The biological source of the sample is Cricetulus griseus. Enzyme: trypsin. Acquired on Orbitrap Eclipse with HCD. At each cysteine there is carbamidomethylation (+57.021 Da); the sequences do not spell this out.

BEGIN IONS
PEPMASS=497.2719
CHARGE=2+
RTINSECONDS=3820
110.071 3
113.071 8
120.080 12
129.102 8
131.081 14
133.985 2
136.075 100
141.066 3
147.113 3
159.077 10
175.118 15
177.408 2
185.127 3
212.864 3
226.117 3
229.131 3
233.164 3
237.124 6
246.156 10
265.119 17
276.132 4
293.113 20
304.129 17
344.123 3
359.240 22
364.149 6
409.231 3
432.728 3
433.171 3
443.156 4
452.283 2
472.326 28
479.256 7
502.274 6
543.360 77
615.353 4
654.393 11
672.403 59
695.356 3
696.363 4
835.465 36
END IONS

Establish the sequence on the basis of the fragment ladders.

The 2+ precursor at m/z 497.2719 corresponds to a neutral mass of 992.529 Da.

From the C-terminus, the y series, with water plus one proton (19.018) as its origin:
y1 175.118: +156.100 = R
y2 246.156: +71.038 = A
y3 359.240: +113.084 = L/I
y4 472.326: +113.086 = L/I
y5 543.360: +71.034 = A
y6 672.403: +129.043 = E
y7 835.465: +163.062 = Y
Going from the last y ion to the whole peptide (MH+): 158.07 = a gap that fits A + S, or G + T (order open)

From these steps alone: [158.07]YEALLAR. Read L as L or I.

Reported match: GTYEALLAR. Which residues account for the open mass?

158.07 = GT (calculated 158.069)
Peptide mass: 992.529 Da (calculated).

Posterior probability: 0.99
Ion assignments: 136.075 is immonium Y, 543.360 is y5, 672.403 is y6, 835.465 is y7, 472.326 is y4, 359.240 is y3, 293.113 is internal YE, 304.129 is b3-H2O, 265.119 is internal TY, 175.118 is y1, 131.081 is a2, 654.393 is y6-H2O, 159.077 is b2, 246.156 is y2, 237.124 is internal TY-CO, 364.149 is internal YEA, 141.066 is b2-H2O, 409.231 is y7-H2O(2+), 433.171 is b4-H2O, 229.131 is y2-NH3, 185.127 is internal AL